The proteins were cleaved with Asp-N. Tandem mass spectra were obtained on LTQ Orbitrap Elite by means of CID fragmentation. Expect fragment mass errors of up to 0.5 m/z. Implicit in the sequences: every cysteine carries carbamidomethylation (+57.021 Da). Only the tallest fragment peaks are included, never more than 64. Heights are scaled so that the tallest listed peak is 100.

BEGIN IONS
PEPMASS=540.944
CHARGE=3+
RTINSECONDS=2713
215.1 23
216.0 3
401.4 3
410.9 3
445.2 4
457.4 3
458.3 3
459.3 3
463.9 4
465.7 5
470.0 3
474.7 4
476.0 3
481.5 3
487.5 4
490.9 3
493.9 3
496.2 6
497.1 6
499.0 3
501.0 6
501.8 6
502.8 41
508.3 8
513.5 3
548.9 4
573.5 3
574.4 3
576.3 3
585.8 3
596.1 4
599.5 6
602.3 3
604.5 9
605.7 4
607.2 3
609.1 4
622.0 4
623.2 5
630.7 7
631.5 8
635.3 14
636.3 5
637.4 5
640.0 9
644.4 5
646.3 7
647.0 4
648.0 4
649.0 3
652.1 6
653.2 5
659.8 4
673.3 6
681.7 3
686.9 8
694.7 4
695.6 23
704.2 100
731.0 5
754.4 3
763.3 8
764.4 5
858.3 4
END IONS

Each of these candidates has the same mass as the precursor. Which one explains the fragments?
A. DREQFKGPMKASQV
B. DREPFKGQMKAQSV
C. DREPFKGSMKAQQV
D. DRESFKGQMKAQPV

(D)

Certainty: 0.99
Marked peaks: 215.1: y2 | 502.8: y13^3 | 604.5: b10^2 | 635.3: b5 | 636.3: b5 isotope | 640.0: b11^2 | 673.3: y6 | 704.2: b12^2 | 763.3: b6 | 764.4: b6 isotope | 858.3: y8